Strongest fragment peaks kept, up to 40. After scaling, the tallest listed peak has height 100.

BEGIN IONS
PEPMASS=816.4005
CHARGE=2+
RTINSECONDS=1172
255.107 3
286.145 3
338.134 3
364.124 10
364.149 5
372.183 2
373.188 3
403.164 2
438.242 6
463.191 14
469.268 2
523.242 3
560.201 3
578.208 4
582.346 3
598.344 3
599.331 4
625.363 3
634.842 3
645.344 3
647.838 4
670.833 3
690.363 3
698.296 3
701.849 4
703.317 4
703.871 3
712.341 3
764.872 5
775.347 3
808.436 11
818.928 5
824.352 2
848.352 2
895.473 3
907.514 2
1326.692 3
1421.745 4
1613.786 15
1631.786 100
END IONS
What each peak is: 364.124 b3 | 438.242 y4 | 463.191 b4 | 560.201 b5-H2O | 634.842 y11(2+) | 808.436 y7 | 824.352 b7 | 907.514 y8 | 1631.786 precursor
Matches:
- EN[-17.0265]HVDFVWAIHPGK | tentative

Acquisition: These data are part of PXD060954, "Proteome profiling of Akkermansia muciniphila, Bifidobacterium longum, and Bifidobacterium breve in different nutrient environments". This sample is of Akkermansia muciniphila ATCC BAA-835 origin. Experimental condition: strain: ATCC BAA-835; treatment: monoculture; medium: BHI base medium; material: cell pellet; time: 24 h. The enzyme used for digestion was trypsin. For these measurements the instrument was timsTOF Pro.